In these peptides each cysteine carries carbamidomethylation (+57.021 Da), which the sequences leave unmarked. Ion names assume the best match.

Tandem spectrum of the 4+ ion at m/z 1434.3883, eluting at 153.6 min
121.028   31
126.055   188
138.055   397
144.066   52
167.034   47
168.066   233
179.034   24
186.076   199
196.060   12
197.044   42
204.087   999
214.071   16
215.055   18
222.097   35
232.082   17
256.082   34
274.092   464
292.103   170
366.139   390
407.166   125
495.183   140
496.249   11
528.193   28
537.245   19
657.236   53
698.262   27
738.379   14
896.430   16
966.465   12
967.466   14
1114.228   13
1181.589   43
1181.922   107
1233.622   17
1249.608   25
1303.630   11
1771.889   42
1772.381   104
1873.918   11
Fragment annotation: nothing assigned
ID: unassigned

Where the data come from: The sample was taken from Homo sapiens. The sample was digested using trypsin. Recorded with HCD fragmentation (instrument: Orbitrap Fusion Lumos).